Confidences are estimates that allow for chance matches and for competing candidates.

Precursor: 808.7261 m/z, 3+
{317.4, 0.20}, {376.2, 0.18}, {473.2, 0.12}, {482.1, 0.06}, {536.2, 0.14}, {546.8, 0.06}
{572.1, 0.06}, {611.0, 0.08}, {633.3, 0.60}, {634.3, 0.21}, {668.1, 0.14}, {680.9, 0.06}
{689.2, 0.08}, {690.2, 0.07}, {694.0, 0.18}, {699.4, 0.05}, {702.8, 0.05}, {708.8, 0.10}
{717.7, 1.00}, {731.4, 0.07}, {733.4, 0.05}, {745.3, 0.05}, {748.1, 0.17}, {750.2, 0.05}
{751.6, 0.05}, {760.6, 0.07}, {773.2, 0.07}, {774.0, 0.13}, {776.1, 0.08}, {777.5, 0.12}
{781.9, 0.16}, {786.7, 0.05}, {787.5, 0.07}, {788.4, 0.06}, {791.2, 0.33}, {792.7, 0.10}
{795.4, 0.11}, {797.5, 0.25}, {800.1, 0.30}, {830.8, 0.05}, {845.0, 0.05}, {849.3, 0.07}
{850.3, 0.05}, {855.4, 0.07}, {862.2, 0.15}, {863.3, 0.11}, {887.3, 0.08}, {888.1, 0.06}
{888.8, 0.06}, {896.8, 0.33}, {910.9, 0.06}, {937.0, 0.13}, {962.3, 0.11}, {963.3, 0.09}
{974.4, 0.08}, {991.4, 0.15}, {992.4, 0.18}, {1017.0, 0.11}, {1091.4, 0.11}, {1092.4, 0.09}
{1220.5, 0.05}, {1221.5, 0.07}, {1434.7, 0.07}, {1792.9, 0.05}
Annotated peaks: y1+ 376.2; y2+ 536.2; y3+ 633.3; y3++ 317.4; y4+ 748.1; y5+ 862.2; y6+ 991.4; b4+ 689.2; b5+ 849.3; b6+ 962.3; b7+ 1091.4; b8+ 1220.5; b8++ 611.0; b9++ 668.1; b10++ 717.7; b11++ 781.9; b13++ 896.8; y6-NH3+ 974.4; b13-H2O++ 887.3; y3+ iso1 634.3; b7+ iso1 1092.4
Peptide matches:
- [TMT6plex]-VSC[Carbamidomethyl]LC[Carbamidomethyl]LEENVENDPC[Carbamidomethyl]K[TMT6plex]	0.99
Modifications: a TMT 6/10/11-plex tag on the N-terminus, carbamidomethylation on C3, carbamidomethylation on C5, carbamidomethylation on C15 and a TMT 6/10/11-plex tag on K16; Formula: C94[13C]8H168N24[15N]2O35S3; Calculated monoisotopic mass: 2423.1537 Da; Precursor error: +1.2 ppm; Bond coverage: 12 of 15; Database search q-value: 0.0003; Protein match: Triple functional domain protein (TRIO, O75962); Taxon: Homo sapiens; Measured neutral mass: 2423.156 Da; Order taken from the database: V1-L4

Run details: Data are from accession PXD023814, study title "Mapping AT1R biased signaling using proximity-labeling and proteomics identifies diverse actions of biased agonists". Sample from Homo sapiens. Sample details: material: cells (streptavidin-enriched proximity-labeled proteins); genotype: doxycycline-inducible AT1R-APEX overexpression; extract: biotin-streptavidin enrichment; method: TMT multiplexed labeling, Orbitrap. Digest: trypsin. Fragmentation technique: CID. MS2 resolution: low (0.5 m/z tolerance).